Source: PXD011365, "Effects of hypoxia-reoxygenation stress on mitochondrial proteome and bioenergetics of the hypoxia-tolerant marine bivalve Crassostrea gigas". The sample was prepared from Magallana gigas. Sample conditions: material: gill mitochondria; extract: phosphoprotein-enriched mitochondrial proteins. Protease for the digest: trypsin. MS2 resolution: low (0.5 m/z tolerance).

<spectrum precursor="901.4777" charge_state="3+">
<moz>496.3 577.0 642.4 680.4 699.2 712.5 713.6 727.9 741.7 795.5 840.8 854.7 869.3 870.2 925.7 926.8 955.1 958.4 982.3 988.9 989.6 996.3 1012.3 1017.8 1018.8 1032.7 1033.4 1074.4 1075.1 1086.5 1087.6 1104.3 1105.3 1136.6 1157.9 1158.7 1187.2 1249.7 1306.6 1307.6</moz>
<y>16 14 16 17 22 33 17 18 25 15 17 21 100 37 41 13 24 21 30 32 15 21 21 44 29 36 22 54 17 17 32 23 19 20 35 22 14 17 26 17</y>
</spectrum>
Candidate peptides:
1. AM[Oxidation]VAPLLPLTFILGYQYDLAYGEK (strong)
Elemental formula: C129H196N26O35S
Monoisotopic mass: 2701.4077 Da
Share of listed intensity explained: 36%
Precursor neutral mass: 2701.411 Da
What each peak is:
m/z 496.3: y4
m/z 680.4: y6
m/z 795.5: y7
m/z 958.4: y8
m/z 1086.5: y9
m/z 1249.7: y10
m/z 1306.6: y11
m/z 840.8: y14++
m/z 996.3: y17++
m/z 1157.9: y20++
m/z 712.5: b7
m/z 642.4: b12++
m/z 699.2: b13++
m/z 727.9: b14++
m/z 1012.3: b18++
m/z 1104.3: b20++
m/z 713.6: b7 iso1
m/z 1307.6: y11 iso1